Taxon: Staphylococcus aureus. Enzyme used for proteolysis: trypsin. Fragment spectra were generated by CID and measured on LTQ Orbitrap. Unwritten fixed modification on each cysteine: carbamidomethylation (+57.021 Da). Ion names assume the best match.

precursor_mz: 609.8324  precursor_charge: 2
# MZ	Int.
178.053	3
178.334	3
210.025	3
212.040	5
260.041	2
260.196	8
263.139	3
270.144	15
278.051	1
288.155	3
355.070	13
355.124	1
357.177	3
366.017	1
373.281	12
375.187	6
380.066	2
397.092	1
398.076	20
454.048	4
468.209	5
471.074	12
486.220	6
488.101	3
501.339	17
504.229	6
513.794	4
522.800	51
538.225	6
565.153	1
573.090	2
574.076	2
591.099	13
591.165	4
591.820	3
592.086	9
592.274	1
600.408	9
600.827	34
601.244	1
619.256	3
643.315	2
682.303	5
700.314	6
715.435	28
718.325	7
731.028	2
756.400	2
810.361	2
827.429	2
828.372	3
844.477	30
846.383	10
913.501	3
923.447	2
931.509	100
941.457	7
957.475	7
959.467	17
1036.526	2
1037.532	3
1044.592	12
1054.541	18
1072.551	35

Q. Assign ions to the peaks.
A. 260.196 [y2]; 270.144 [b3-H2O]; 288.155 [b3]; 357.177 [b4-H2O]; 373.281 [y3]; 375.187 [b4]; 486.220 [b5-H2O]; 501.339 [y4]; 504.229 [b5]; 513.794 [y9-H2O(2+)]; 522.800 [y9(2+)]; 600.408 [y5]; 600.827 [parent-H2O(2+)]; 601.244 [b6-H2O]; 619.256 [b6]; 700.314 [b7-H2O]; 715.435 [y6]; 718.325 [b7]; 828.372 [b8-H2O]; 844.477 [y7]; 846.383 [b8]; 913.501 [y8-H2O]; 931.509 [y8]; 941.457 [b9-H2O]; 959.467 [b9]; 1044.592 [y9]; 1054.541 [b10-H2O]; 1072.551 [b10]

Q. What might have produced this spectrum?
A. SSISEDVQIIK
Match confidence: 0.99
Could also be: none

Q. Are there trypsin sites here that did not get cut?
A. Zero missed sites.

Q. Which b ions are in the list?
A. b3, b4, b5, b6, b7, b8, b9 and b10.

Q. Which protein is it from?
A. PurR: transcription regulator associated with purine metabolism (purR_1, A0A380DJ37), residues 38 to 48 (other genes whose proteins hold it: 1).